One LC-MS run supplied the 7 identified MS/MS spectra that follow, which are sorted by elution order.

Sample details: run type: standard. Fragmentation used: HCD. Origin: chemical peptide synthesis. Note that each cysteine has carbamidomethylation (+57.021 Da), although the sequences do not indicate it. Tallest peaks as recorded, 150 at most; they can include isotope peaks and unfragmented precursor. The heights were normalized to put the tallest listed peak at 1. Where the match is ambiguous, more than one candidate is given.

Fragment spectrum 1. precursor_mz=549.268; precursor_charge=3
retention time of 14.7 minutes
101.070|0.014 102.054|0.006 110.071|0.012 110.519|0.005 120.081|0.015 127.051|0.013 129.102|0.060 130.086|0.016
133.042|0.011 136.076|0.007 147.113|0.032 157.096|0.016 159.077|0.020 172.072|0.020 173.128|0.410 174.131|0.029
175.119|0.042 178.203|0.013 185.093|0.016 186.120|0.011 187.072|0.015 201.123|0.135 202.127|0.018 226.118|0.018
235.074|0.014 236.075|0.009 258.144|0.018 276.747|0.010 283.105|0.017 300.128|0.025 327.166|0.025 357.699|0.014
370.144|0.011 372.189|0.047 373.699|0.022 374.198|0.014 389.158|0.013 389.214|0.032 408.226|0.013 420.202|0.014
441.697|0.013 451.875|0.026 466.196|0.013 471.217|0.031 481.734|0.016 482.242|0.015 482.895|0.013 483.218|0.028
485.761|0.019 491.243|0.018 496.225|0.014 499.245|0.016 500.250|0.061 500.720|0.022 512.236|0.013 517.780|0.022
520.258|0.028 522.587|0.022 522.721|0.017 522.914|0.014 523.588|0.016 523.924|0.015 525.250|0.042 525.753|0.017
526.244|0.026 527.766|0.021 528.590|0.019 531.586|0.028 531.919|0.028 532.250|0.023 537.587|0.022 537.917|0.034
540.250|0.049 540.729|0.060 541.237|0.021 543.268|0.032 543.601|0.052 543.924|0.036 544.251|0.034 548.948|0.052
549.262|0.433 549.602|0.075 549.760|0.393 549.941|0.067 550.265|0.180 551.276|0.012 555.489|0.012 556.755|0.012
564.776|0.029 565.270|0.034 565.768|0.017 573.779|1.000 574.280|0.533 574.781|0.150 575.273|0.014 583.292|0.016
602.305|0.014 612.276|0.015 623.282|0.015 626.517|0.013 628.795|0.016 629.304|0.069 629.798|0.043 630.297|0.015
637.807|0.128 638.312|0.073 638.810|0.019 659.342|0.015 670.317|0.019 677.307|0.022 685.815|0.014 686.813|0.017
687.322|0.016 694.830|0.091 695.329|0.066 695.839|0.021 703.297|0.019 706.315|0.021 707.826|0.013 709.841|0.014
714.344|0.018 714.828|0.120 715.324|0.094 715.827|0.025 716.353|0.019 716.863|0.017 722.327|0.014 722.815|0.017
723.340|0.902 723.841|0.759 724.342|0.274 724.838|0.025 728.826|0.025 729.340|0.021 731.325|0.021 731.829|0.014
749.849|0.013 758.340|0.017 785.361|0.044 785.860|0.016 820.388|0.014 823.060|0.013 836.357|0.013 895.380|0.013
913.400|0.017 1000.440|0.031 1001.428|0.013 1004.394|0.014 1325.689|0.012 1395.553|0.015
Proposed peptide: SLGNQPSSEAAGRSER
Certainty: 0.99
Modifications: none
Monoisotopic mass: 1644.7816 Da
Bonds covered: 9 of 15
Annotation: 101.070 = immonium Q, 102.054 = immonium E, 157.096 = internal PS-CO, 172.072 = internal GN, 173.128 = a2, 174.131 = a2 13C, 175.119 = y1, 185.093 = internal PS, 201.123 = b2, 202.127 = b2 13C, 226.118 = internal QP, 258.144 = b3, 300.128 = internal GNQ, 372.189 = b4, 373.699 = y7²⁺, 374.198 = y7²⁺ 13C, 481.734 = y9²⁺, 483.218 = b5-NH3, 500.250 = b5, 520.258 = y15³⁺, 525.250 = y10²⁺, 525.753 = y10²⁺ 13C, 543.268 = parent-H2O³⁺, 543.601 = parent-H2O³⁺ 13C, 564.776 = y11-H2O²⁺, 565.270 = y11-NH3²⁺, 565.768 = y11-NH3²⁺ 13C, 573.779 = y11²⁺, 574.280 = y11²⁺ 13C, 574.781 = y11²⁺ 13C2, 637.807 = y12²⁺, 638.312 = y12²⁺ 13C, 638.810 = y12²⁺ 13C2, 694.830 = y13²⁺, 695.329 = y13²⁺ 13C, 714.828 = y14-NH3²⁺, 715.324 = y14-NH3²⁺ 13C, 715.827 = y14-NH3²⁺ 13C2, 723.340 = y14²⁺, 723.841 = y14²⁺ 13C, 724.342 = y14²⁺ 13C2, 724.838 = y14²⁺ 13C3

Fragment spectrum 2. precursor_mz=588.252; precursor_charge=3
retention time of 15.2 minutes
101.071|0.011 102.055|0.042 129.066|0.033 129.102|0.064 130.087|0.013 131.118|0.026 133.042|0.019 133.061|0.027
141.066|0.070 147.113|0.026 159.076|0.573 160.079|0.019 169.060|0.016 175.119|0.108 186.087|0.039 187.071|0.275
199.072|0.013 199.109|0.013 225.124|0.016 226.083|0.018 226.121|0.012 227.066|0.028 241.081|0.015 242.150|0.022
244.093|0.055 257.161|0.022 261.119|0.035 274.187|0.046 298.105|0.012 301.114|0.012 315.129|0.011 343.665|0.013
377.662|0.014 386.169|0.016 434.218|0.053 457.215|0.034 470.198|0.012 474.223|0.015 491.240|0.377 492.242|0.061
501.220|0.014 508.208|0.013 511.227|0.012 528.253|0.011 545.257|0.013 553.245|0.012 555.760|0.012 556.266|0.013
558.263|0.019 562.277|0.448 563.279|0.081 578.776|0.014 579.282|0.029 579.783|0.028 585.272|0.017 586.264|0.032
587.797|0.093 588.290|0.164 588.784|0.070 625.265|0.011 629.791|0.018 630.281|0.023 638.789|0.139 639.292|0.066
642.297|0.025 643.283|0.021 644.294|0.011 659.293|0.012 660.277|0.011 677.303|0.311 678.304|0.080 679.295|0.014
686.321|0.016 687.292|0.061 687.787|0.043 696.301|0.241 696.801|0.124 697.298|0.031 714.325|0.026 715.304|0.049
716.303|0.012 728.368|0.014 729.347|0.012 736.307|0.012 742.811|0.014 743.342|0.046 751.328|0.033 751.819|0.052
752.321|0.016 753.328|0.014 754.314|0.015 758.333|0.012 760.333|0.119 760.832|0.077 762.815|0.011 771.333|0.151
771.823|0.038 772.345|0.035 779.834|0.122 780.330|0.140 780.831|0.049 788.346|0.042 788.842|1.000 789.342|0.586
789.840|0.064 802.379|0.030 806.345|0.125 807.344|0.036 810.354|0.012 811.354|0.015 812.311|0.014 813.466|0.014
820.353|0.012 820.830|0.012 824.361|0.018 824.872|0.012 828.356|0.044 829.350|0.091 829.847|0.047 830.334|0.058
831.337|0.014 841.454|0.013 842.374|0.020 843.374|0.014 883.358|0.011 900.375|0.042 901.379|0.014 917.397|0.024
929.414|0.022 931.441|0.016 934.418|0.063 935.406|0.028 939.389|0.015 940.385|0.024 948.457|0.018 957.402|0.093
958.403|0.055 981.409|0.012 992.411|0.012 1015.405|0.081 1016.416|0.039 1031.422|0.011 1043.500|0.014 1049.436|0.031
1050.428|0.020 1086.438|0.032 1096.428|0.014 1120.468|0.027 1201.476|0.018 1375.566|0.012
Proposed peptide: DAGQDRAGGEEDAGCVR
Certainty: 0.99
Modifications: only the fixed ones
Monoisotopic mass: 1761.7336 Da
Bonds covered: 16 of 16
Annotation: 101.071 = immonium Q, 102.055 = immonium E, 129.066 = internal AG, 133.042 = immonium C(cam), 159.076 = a2, 160.079 = a2 13C, 169.060 = b2-H2O, 175.119 = y1, 186.087 = internal GQ, 187.071 = b2, 226.083 = b3-H2O, 244.093 = b3, 257.161 = y2-NH3, 274.187 = y2, 301.114 = internal GQD, 315.129 = internal AGGE, 377.662 = b8-NH3²⁺, 386.169 = b8²⁺, 434.218 = y3, 457.215 = internal GQDR, 470.198 = b10-H2O²⁺, 491.240 = y4, 492.242 = y4 13C, 562.277 = y5, 563.279 = y5 13C, 625.265 = b6-H2O, 630.281 = y12-NH3²⁺, 638.789 = y12²⁺, 639.292 = y12²⁺ 13C, 643.283 = b6, 659.293 = y6-H2O, 660.277 = y6-NH3, 677.303 = y6, 678.304 = y6 13C, 687.292 = y13-H2O²⁺, 696.301 = y13²⁺, 696.801 = y13²⁺ 13C, 697.298 = y13²⁺ 13C2, 743.342 = a8, 751.328 = y14-H2O²⁺, 751.819 = y14-NH3²⁺, 752.321 = y14-NH3²⁺ 13C, 754.314 = b8-NH3, 760.333 = y14²⁺, 760.832 = y14²⁺ 13C, 771.333 = b8, 779.834 = y15-H2O²⁺, 780.330 = y15-NH3²⁺, 780.831 = y15-NH3²⁺ 13C, 788.842 = y15²⁺, 789.342 = y15²⁺ 13C, 789.840 = y15²⁺ 13C2, 806.345 = y7, 807.344 = y7 13C, 810.354 = b9-H2O, 824.361 = y16²⁺, 828.356 = b9, 939.389 = b10-H2O, 957.402 = b10, 958.403 = b10 13C, 992.411 = y9, 1031.422 = y10-H2O, 1049.436 = y10, 1086.438 = b11, 1120.468 = y11, 1201.476 = b12

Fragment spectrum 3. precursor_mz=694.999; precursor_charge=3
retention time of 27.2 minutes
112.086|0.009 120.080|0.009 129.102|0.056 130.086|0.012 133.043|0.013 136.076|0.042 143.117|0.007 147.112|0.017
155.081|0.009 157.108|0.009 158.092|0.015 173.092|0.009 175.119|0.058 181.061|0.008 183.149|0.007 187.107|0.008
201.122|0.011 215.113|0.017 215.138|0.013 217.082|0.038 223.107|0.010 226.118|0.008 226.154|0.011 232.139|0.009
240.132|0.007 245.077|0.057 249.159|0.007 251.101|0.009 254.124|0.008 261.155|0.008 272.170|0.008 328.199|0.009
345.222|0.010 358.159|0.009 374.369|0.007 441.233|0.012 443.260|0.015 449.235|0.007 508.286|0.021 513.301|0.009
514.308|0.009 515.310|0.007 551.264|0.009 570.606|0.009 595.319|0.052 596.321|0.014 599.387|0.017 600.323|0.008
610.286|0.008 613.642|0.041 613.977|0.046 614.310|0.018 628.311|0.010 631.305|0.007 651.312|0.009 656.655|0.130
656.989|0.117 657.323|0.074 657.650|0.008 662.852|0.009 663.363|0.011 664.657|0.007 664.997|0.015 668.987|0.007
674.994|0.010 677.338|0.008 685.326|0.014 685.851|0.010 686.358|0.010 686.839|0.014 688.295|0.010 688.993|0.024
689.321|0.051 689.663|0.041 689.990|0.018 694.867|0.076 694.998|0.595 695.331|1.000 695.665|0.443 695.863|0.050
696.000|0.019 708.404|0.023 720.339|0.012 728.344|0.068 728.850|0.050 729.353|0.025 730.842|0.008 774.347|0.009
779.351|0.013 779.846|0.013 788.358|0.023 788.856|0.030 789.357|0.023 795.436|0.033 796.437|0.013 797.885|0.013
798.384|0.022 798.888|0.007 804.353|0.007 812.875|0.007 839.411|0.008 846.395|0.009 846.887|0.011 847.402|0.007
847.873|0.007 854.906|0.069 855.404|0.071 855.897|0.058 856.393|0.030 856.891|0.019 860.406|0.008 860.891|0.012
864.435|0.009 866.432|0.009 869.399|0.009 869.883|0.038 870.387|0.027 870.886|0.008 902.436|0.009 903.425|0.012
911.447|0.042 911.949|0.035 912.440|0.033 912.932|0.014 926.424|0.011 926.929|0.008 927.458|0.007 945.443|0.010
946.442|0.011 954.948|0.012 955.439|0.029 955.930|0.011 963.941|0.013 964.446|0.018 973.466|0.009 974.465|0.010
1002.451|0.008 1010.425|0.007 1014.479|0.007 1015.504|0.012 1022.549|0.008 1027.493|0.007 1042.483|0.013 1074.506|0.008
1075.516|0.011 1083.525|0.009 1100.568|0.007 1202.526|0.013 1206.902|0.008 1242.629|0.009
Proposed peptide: DEINRPRCSCSLSYIGR
Certainty: 0.99
Modifications: only the fixed ones
Monoisotopic mass: 2081.9735 Da
Bonds covered: 12 of 16
Annotation: 112.086 = immonium R-NH3, 133.043 = immonium C(cam), 136.076 = immonium Y, 157.108 = y1-H2O, 158.092 = y1-NH3, 175.119 = y1, 201.122 = internal SL, 215.113 = y2-NH3, 217.082 = a2, 223.107 = internal SY-CO, 232.139 = y2, 245.077 = b2, 251.101 = internal SY, 328.199 = y3-NH3, 345.222 = y3, 358.159 = b3, 441.233 = b7²⁺, 508.286 = y4, 595.319 = y5, 596.321 = y5 13C, 610.286 = b5-H2O, 613.642 = y15³⁺, 613.977 = y15³⁺ 13C, 614.310 = y15³⁺ 13C2, 628.311 = b5, 656.655 = y16³⁺, 656.989 = y16³⁺ 13C, 657.323 = y16³⁺ 13C2, 688.295 = b11²⁺, 688.993 = parent-H2O³⁺, 689.321 = parent-NH3³⁺, 694.998 = parent³⁺, 695.331 = parent³⁺ 13C, 695.665 = parent³⁺ 13C2, 696.000 = parent³⁺ 13C3, 708.404 = y6, 728.344 = y12²⁺, 728.850 = y12²⁺ 13C, 729.353 = y12²⁺ 13C2, 779.351 = b13-H2O²⁺, 779.846 = b13-H2O²⁺ 13C, 788.358 = b13²⁺, 788.856 = b13²⁺ 13C, 789.357 = b13²⁺ 13C2, 795.436 = y7, 796.437 = y7 13C, 797.885 = y13-NH3²⁺, 798.384 = y13-NH3²⁺ 13C, 798.888 = y13-NH3²⁺ 13C2, 854.906 = y14-NH3²⁺, 855.404 = y14-NH3²⁺ 13C, 864.435 = b7-NH3, 869.883 = b14²⁺, 870.387 = b14²⁺ 13C, 870.886 = b14²⁺ 13C2, 911.447 = y15-NH3²⁺, 911.949 = y15-NH3²⁺ 13C, 926.424 = b15²⁺, 926.929 = b15²⁺ 13C, 954.948 = b16²⁺, 1202.526 = y10

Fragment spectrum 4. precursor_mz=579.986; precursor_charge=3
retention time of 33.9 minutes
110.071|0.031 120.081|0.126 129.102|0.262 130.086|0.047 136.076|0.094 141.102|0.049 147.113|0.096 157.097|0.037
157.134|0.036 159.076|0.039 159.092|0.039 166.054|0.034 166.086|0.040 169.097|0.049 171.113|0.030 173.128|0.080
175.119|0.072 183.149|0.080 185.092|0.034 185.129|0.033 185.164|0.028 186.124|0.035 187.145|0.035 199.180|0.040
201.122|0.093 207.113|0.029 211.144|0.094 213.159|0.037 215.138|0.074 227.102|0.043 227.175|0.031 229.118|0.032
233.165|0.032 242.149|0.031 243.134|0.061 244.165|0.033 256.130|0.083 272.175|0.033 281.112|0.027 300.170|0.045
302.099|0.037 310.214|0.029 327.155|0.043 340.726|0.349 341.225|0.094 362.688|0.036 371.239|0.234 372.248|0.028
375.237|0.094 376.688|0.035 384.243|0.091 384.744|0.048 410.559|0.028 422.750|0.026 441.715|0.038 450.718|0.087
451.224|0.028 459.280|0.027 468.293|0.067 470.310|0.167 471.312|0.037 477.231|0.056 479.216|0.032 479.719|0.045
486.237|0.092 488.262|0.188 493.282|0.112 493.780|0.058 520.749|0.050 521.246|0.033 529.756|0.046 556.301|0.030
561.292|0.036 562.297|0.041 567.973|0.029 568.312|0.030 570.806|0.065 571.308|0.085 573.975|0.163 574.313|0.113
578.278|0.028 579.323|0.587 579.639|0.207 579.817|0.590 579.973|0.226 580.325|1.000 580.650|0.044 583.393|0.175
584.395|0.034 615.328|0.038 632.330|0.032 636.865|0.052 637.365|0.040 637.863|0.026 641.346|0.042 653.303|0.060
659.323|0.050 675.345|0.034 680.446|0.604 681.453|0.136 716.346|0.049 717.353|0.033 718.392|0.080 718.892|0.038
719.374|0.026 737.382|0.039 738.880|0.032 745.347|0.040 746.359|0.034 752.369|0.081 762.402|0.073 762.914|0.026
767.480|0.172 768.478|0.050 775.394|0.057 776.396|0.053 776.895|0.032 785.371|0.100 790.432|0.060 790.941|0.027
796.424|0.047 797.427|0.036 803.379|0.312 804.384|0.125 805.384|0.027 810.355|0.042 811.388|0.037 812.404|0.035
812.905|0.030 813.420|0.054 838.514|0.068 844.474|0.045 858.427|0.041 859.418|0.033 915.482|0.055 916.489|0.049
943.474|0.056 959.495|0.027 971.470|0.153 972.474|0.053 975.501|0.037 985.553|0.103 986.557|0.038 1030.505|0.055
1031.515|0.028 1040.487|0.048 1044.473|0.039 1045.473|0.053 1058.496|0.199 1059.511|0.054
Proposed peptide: SAWRSAGSPASPLVPVR
Certainty: 0.99
Modifications: none
Monoisotopic mass: 1736.9322 Da
Bonds covered: 11 of 16
Annotation: 141.102 = internal PA-CO, 157.097 = internal SP-CO, 159.076 = b2, 159.092 = immonium W, 169.097 = internal PA, 175.119 = y1, 183.149 = internal PL-CO, 185.092 = internal SP, 185.164 = internal LV-CO, 186.124 = y3²⁺, 211.144 = internal PL, 213.159 = internal LV, 256.130 = internal SPA, 310.214 = internal PLV, 340.726 = y6²⁺, 341.225 = y6²⁺ 13C, 371.239 = y3, 375.237 = y7-H2O²⁺, 384.243 = y7²⁺, 384.744 = y7²⁺ 13C, 441.715 = b9-H2O²⁺, 450.718 = b9²⁺, 451.224 = b9²⁺ 13C, 459.280 = y9-H2O²⁺, 468.293 = y9²⁺, 470.310 = y4, 471.312 = y4 13C, 477.231 = b10-H2O²⁺, 486.237 = b10²⁺, 520.749 = b11-H2O²⁺, 521.246 = b11-H2O²⁺ 13C, 529.756 = b11²⁺, 573.975 = parent-H2O³⁺, 574.313 = parent-H2O³⁺ 13C, 578.278 = b12²⁺, 583.393 = y5, 584.395 = y5 13C, 659.323 = b6, 675.345 = b14-H2O²⁺, 680.446 = y6, 681.453 = y6 13C, 716.346 = b7, 717.353 = b7 13C, 767.480 = y7, 768.478 = y7 13C, 785.371 = b8-H2O, 790.432 = y15²⁺, 790.941 = y15²⁺ 13C, 803.379 = b8, 804.384 = b8 13C, 805.384 = b8 13C2, 838.514 = y8, 943.474 = a10, 971.470 = b10, 972.474 = b10 13C, 1030.505 = a11, 1031.515 = a11 13C, 1040.487 = b11-H2O, 1058.496 = b11

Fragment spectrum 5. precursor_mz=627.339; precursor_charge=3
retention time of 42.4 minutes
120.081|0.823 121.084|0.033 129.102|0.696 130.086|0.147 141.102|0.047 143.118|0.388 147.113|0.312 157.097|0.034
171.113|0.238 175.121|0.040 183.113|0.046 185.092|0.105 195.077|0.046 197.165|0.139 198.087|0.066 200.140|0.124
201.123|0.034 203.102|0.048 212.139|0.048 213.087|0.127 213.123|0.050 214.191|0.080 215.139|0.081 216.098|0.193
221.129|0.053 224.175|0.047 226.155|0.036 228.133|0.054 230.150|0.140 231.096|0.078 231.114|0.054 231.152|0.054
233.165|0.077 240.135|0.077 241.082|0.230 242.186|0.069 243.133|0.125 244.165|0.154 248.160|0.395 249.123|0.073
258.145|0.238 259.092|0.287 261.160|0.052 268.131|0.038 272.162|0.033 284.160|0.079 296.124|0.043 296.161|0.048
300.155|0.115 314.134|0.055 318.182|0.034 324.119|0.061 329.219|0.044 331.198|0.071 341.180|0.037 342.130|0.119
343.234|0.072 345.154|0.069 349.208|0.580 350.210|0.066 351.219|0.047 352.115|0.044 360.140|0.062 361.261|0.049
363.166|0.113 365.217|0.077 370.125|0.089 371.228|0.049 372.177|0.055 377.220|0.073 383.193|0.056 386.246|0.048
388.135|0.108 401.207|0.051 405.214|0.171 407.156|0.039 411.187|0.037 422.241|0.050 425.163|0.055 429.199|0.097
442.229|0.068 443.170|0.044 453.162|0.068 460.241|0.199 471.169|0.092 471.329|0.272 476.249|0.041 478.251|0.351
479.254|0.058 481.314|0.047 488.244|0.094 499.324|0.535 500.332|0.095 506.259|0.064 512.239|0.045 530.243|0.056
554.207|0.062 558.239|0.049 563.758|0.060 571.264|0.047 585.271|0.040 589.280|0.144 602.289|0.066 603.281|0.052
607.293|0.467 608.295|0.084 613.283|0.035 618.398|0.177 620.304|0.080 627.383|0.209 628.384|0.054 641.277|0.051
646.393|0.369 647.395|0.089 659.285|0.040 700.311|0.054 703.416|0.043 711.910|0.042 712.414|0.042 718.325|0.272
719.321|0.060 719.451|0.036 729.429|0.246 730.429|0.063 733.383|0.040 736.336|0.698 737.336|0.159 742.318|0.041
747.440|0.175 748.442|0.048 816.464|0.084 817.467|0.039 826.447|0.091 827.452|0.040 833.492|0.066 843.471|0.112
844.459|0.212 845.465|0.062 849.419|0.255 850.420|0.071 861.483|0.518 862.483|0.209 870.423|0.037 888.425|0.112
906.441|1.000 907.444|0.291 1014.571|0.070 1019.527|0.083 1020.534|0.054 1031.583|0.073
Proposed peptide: KISGLFTNIGLEEETTK
Certainty: 0.99
Modifications: none
Monoisotopic mass: 1878.9939 Da
Bonds covered: 14 of 16
Annotation: 120.081 = immonium F, 121.084 = immonium F 13C, 129.102 = y1-H2O, 130.086 = y1-NH3, 143.118 = internal GL-CO, 147.113 = y1, 171.113 = internal GL, 183.113 = internal IS-H2O, 185.092 = internal TT-H2O, 198.087 = internal TN-H2O, 200.140 = internal NI-CO, 201.123 = internal IS, 203.102 = internal TT, 213.087 = internal ET-H2O, 214.191 = a2, 215.139 = internal LE-CO, 216.098 = internal TN, 221.129 = internal FT-CO, 224.175 = b2-H2O, 228.133 = internal NI, 230.150 = y2-H2O, 231.096 = internal ET, 231.114 = y4-NH3²⁺, 231.152 = y2-H2O 13C, 233.165 = internal LF-CO, 240.135 = internal ISG-H2O, 241.082 = internal EE-H2O, 242.186 = b2, 243.133 = internal LE, 248.160 = y2, 249.123 = internal FT, 258.145 = internal ISG, 259.092 = internal EE, 261.160 = internal LF, 300.155 = internal GLE, 318.182 = internal GLF, 329.219 = b3, 331.198 = y3-H2O, 342.130 = internal EET-H2O, 345.154 = internal FTN-H2O, 349.208 = y3, 350.210 = y3 13C, 360.140 = internal EET, 363.166 = internal FTN, 365.217 = b7-H2O²⁺, 370.125 = internal EEE-H2O, 371.228 = internal ISGL, 372.177 = internal LEE, 388.135 = internal EEE, 405.214 = internal SGLF, 422.241 = b8-H2O²⁺, 429.199 = internal GLEE, 460.241 = y4-H2O, 471.329 = a5, 476.249 = internal LFTN, 478.251 = y4, 479.254 = y4 13C, 481.314 = b5-H2O, 499.324 = b5, 500.332 = b5 13C, 589.280 = y5-H2O, 607.293 = y5, 608.295 = y5 13C, 618.398 = a6, 646.393 = b6, 647.395 = b6 13C, 718.325 = y6-H2O, 729.429 = b7-H2O, 730.429 = b7-H2O 13C, 736.336 = y6, 737.336 = y6 13C, 747.440 = b7, 748.442 = b7 13C, 833.492 = a8, 843.471 = b8-H2O, 844.459 = b8-NH3, 845.465 = b8-NH3 13C, 849.419 = y7, 850.420 = y7 13C, 861.483 = b8, 862.483 = b8 13C, 888.425 = y8-H2O, 906.441 = y8, 907.444 = y8 13C, 1019.527 = y9, 1020.534 = y9 13C, 1031.583 = b10

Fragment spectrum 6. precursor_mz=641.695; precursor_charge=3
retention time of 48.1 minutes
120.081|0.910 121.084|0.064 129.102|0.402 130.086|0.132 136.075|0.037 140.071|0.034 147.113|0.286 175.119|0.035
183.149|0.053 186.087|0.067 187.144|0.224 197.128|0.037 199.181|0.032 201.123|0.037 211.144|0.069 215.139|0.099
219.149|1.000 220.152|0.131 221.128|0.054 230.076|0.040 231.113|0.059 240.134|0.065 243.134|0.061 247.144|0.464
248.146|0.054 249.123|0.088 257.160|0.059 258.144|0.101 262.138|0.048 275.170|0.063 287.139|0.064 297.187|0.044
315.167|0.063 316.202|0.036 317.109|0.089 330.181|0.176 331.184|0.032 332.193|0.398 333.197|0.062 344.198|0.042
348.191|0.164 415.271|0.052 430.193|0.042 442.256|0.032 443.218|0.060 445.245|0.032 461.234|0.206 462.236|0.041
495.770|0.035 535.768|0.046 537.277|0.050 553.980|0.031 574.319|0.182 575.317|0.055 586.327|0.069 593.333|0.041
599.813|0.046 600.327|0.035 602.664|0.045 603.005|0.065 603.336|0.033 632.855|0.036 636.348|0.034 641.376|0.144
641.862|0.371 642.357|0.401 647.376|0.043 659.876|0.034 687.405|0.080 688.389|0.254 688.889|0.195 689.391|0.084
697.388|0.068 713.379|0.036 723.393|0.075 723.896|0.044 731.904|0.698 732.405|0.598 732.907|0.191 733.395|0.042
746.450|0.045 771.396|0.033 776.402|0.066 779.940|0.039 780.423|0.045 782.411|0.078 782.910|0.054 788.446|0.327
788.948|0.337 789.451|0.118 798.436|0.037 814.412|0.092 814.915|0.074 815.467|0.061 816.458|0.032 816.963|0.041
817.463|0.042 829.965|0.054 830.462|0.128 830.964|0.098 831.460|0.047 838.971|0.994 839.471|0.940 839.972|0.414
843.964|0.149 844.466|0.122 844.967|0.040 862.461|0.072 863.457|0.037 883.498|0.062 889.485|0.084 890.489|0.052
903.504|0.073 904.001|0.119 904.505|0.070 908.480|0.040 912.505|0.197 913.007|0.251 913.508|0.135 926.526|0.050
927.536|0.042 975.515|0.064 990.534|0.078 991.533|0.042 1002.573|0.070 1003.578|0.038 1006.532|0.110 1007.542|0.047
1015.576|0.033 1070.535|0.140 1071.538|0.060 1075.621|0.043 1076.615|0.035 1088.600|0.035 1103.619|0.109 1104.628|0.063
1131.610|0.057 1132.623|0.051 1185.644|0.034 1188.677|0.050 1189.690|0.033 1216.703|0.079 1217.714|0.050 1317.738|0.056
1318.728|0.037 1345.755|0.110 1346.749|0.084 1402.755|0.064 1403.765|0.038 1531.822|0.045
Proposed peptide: VFTLSGFRTVQILEGQK
Certainty: 0.99
Modifications: none
Monoisotopic mass: 1922.0625 Da
Bonds covered: 14 of 16
Annotation: 120.081 = immonium F, 121.084 = immonium F 13C, 129.102 = y1-H2O, 130.086 = y1-NH3, 147.113 = y1, 186.087 = internal GQ, 187.144 = internal TL-CO, 197.128 = internal TL-H2O, 201.123 = internal LS, 215.139 = internal TL, 219.149 = a2, 220.152 = a2 13C, 221.128 = internal FT-CO, 231.113 = internal FT-H2O, 243.134 = internal LE, 247.144 = b2, 248.146 = b2 13C, 249.123 = internal FT, 257.160 = y2-H2O, 258.144 = y2-NH3, 275.170 = y2, 315.167 = y3-NH3, 330.181 = b3-H2O, 331.184 = b3-H2O 13C, 332.193 = y3, 333.197 = y3 13C, 348.191 = b3, 461.234 = y4, 462.236 = y4 13C, 574.319 = y5, 575.317 = y5 13C, 659.876 = y11²⁺, 687.405 = y6, 688.389 = y12²⁺, 688.889 = y12²⁺ 13C, 689.391 = y12²⁺ 13C2, 723.393 = y13-NH3²⁺, 723.896 = y13-NH3²⁺ 13C, 731.904 = y13²⁺, 732.405 = y13²⁺ 13C, 732.907 = y13²⁺ 13C2, 779.940 = y14-NH3²⁺, 788.446 = y14²⁺, 788.948 = y14²⁺ 13C, 789.451 = y14²⁺ 13C2, 798.436 = y7-NH3, 815.467 = y7, 829.965 = y15-H2O²⁺, 830.462 = y15-NH3²⁺, 830.964 = y15-NH3²⁺ 13C, 831.460 = y15-NH3²⁺ 13C2, 838.971 = y15²⁺, 839.471 = y15²⁺ 13C, 839.972 = y15²⁺ 13C2, 903.504 = y16-H2O²⁺, 904.001 = y16-H2O²⁺ 13C, 904.505 = y16-H2O²⁺ 13C2, 912.505 = y16²⁺, 913.007 = y16²⁺ 13C, 913.508 = y16²⁺ 13C2, 1015.576 = y9

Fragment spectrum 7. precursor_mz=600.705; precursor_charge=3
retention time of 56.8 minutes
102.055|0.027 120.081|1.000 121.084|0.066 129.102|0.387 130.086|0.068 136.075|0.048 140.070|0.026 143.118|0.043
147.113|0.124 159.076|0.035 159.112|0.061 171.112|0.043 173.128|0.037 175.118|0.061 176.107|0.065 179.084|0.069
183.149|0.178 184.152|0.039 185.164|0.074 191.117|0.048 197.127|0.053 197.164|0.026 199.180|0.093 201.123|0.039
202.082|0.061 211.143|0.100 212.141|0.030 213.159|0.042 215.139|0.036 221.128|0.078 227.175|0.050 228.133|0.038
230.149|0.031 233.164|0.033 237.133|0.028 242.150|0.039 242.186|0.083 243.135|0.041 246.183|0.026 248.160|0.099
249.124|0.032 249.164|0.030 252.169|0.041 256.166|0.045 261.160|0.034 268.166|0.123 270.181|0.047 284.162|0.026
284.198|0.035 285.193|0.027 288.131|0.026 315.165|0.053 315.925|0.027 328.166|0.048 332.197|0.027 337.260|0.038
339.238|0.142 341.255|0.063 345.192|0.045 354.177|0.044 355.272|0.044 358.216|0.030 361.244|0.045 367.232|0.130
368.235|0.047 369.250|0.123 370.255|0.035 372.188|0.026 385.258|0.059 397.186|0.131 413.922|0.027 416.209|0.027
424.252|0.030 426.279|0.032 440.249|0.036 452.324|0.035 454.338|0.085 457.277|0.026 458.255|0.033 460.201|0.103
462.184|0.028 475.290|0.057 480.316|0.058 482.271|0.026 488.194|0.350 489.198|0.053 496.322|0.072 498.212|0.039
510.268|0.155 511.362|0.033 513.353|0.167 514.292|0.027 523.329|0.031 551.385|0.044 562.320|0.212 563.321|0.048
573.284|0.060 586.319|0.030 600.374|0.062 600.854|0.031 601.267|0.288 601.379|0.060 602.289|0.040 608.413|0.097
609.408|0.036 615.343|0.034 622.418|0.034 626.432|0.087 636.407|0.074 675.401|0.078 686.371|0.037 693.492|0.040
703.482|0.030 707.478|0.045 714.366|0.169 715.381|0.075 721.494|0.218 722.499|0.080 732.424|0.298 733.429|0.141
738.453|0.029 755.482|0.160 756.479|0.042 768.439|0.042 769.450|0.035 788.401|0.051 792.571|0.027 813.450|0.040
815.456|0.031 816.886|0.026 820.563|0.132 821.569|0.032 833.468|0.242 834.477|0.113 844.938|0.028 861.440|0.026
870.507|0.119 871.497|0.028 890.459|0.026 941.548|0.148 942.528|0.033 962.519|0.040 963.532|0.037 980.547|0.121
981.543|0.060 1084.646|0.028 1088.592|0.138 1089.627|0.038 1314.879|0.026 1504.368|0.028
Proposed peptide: LKLVPLGVFTGLSNLTK
Certainty: 0.99
Modifications: none
Monoisotopic mass: 1799.0921 Da
Bonds covered: 14 of 16
Annotation: 120.081 = immonium F, 121.084 = immonium F 13C, 129.102 = y1-H2O, 130.086 = y1-NH3, 147.113 = y1, 230.149 = y2-H2O, 242.186 = b2, 248.160 = y2, 249.164 = y2 13C, 268.166 = internal PLG, 270.181 = internal LGV, 315.165 = internal LSN, 337.260 = b3-H2O, 341.255 = internal KLV, 355.272 = b3, 361.244 = y3, 367.232 = internal VPLG, 368.235 = internal VPLG 13C, 372.188 = internal GLSN, 454.338 = b4, 457.277 = y4-H2O, 458.255 = y4-NH3, 475.290 = y4, 551.385 = b5, 562.320 = y5, 563.321 = y5 13C, 675.401 = y6, 703.482 = b7-H2O, 721.494 = b7, 722.499 = b7 13C, 732.424 = y7, 733.429 = y7 13C, 792.571 = a8, 815.456 = y8-H2O, 820.563 = b8, 821.569 = b8 13C, 833.468 = y8, 834.477 = y8 13C, 962.519 = y9-H2O, 980.547 = y9, 981.543 = y9 13C